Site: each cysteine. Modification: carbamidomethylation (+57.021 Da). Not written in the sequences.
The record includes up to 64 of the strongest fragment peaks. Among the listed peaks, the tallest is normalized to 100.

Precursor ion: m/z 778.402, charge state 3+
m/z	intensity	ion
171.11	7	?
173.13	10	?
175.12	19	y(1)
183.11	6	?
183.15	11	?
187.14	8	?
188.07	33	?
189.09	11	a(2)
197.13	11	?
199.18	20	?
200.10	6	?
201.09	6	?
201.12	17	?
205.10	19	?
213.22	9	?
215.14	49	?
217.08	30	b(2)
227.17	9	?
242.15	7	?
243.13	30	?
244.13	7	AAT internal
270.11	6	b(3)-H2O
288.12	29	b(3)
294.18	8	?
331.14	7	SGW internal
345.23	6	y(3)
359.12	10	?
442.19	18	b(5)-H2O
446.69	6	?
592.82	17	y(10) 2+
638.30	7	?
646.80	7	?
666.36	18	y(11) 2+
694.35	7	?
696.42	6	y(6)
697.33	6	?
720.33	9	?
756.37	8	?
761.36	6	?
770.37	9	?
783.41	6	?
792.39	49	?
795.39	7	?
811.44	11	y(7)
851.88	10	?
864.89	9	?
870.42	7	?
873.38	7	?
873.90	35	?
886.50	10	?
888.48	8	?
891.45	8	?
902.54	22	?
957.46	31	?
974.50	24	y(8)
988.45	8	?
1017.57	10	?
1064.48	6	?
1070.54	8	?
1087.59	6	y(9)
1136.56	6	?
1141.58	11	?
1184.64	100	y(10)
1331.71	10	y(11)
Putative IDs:
- SEAATVISGWFPIYDTIHGIR (99%)
Share of listed intensity explained: 35%
Protein: C2 domain-containing protein 5 (C2CD5, Q86YS7)
Residues: 99-119
Observed mass: 2332.184 Da
Order taken from the database: S1-E2, A4-W10, T16-H18, G19-I20

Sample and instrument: This sample is of Homo sapiens origin. Peptide fragmentation: HCD.